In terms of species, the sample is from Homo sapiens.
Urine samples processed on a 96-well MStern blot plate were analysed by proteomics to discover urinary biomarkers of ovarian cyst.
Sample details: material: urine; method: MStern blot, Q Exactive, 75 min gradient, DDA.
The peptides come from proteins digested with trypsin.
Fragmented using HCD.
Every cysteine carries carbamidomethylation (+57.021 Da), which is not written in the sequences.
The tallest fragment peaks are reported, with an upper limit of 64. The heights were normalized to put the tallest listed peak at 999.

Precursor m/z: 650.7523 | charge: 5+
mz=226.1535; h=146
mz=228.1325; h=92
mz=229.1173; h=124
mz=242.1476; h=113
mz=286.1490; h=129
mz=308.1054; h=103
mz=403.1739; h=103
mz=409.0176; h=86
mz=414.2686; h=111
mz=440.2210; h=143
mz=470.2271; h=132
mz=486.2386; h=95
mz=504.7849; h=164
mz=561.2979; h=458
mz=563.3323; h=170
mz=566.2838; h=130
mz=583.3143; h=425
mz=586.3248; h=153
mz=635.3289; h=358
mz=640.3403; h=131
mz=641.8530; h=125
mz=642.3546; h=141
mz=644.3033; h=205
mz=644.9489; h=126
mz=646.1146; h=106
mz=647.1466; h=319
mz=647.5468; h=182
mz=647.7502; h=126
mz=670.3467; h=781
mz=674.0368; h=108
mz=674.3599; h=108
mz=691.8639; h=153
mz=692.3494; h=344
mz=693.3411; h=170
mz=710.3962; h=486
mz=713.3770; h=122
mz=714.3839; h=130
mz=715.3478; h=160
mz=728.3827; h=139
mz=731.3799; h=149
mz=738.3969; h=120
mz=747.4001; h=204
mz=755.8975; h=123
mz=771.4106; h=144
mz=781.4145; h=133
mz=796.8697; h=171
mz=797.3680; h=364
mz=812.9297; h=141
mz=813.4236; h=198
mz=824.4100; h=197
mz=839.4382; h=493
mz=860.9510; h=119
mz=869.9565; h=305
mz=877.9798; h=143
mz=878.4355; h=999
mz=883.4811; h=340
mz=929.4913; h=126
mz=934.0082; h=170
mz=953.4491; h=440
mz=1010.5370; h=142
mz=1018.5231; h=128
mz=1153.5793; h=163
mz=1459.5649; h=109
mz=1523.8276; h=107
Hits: {"REPSLSPKLTCLQNLKWSTAVEFCKKK at M+1": "moderate", "REPSLSPKLTCLQN[Deamidated]LKWSTAVEFCKKK": "very low"}
A deamidated peptide is hard to tell from a heavier isotope of the unmodified one.
Taxon: Homo sapiens
Neutral mass: 3248.725 Da (M+1 peak)
Matched peaks under the best match: 286.1490 [b2], 470.2271 [b4], 504.7849 [b9^2+], 563.3323 [y4], 566.2838 [b5-17], 583.3143 [b5], 635.3289 [b11^2+], 642.3546 [a6], 647.1466 [precursor-17^5+], 670.3467 [b6], 691.8639 [b12^2+], 692.3494 [y11^2+], 710.3962 [y5], 747.4001 [b19^3+], 755.8975 [b13^2+], 812.9297 [b14^2+], 839.4382 [y6], 860.9510 [b15-17^2+], 869.9565 [y14^2+], 934.0082 [y15^2+]